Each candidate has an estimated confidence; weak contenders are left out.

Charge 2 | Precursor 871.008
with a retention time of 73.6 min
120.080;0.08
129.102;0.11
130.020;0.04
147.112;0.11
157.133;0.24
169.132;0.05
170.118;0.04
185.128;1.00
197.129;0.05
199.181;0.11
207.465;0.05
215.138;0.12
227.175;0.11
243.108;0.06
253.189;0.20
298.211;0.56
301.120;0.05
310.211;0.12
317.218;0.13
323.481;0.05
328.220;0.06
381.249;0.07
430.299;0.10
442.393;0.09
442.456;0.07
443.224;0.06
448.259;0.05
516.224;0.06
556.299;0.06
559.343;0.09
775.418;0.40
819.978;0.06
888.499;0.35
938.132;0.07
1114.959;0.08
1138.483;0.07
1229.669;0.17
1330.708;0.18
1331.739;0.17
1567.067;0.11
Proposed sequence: IAILTGGQVISEELGLK
Confidence: 0.99
Lower-ranked matches: nothing close
Modifications: none; Chemical formula: C78H137N19O25; Matched intensity: 72%; Observed mass: 1740.001 Da; Termini: one end was not made by the enzyme; Residues whose order the peaks leave open: I1-A2, G6-V9, S11-E12, G15-L16
Assignments: 185.128 b2, 298.211 b3, 775.418 y7, 888.499 y8, 157.133 a2, 1330.708 y13, 1229.669 y12, 317.218 y3, 215.138 LT internal, 310.211 ILT-H2O internal, 147.112 y1, 129.102 y1-H2O, 227.175 IL internal, 199.181 IL-CO internal, 430.299 y4, 559.343 y5, 243.108 GGQ internal, 328.220 ILT internal, 197.129 LT-H2O internal

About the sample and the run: Experimental condition: material: cell pellet. Proteins were subjected to digestion with trypsin. The mass spectrometer used for acquisition was Q Exactive.